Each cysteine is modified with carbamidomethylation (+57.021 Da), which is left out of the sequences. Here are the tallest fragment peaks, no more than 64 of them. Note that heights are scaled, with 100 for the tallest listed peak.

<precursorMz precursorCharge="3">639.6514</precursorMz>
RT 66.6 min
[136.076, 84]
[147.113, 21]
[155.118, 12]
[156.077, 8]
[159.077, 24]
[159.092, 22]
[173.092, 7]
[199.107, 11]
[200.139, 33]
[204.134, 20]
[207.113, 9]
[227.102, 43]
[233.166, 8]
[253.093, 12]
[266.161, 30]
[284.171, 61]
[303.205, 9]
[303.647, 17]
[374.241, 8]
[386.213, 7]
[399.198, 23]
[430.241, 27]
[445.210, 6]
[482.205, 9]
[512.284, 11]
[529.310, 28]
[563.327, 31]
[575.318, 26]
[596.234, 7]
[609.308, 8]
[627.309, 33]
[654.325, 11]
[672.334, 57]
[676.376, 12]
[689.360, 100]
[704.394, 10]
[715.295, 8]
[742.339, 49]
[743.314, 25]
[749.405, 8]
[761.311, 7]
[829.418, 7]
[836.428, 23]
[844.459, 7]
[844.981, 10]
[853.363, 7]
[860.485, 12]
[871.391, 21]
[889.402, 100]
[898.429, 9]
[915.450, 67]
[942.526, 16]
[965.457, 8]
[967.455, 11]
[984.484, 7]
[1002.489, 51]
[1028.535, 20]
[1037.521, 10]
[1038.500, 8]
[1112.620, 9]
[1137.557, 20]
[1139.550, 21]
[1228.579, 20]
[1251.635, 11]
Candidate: KFLADNPEIFDDIDHK
Reliability: 99%
Other possibilities: none in contention
Formula: C87H129N21O28
Precursor error: +0.4 ppm
Matched intensity: 56%
Bond coverage: 10 of 15
Protein match: Protein RecA (recA, P27624)
Order not fixed by the main ion series: K1-D5, P7-E8
Annotation:
[136.076, 84] = unknown
[147.113, 21] = y1
[155.118, 12] = unknown
[156.077, 8] = unknown
[159.077, 24] = unknown
[159.092, 22] = unknown
[173.092, 7] = unknown
[199.107, 11] = int(PE-CO)
[200.139, 33] = unknown
[204.134, 20] = unknown
[207.113, 9] = unknown
[227.102, 43] = int(PE)
[233.166, 8] = unknown
[253.093, 12] = int(DH)
[266.161, 30] = y2-H2O
[284.171, 61] = y2
[303.205, 9] = unknown
[303.647, 17] = unknown
[374.241, 8] = unknown
[386.213, 7] = unknown
[399.198, 23] = y3
[430.241, 27] = unknown
[445.210, 6] = y7++
[482.205, 9] = unknown
[512.284, 11] = y4
[529.310, 28] = unknown
[563.327, 31] = unknown
[575.318, 26] = b5
[596.234, 7] = unknown
[609.308, 8] = y5-H2O
[627.309, 33] = y5
[654.325, 11] = unknown
[672.334, 57] = b6-NH3
[676.376, 12] = unknown
[689.360, 100] = b6
[704.394, 10] = unknown
[715.295, 8] = unknown
[742.339, 49] = y6
[743.314, 25] = unknown
[749.405, 8] = unknown
[761.311, 7] = unknown
[829.418, 7] = unknown
[836.428, 23] = unknown
[844.459, 7] = unknown
[844.981, 10] = unknown
[853.363, 7] = unknown
[860.485, 12] = unknown
[871.391, 21] = y7-H2O
[889.402, 100] = y7
[898.429, 9] = b8-NH3
[915.450, 67] = b8
[942.526, 16] = unknown
[965.457, 8] = unknown
[967.455, 11] = unknown
[984.484, 7] = y8-H2O
[1002.489, 51] = y8
[1028.535, 20] = b9
[1037.521, 10] = unknown
[1038.500, 8] = unknown
[1112.620, 9] = unknown
[1137.557, 20] = unknown
[1139.550, 21] = unknown
[1228.579, 20] = y10
[1251.635, 11] = unknown

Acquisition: The sample analysed here came from Streptococcus mutans serotype C. Protein cleavage by trypsin. MS used: Q Exactive HF.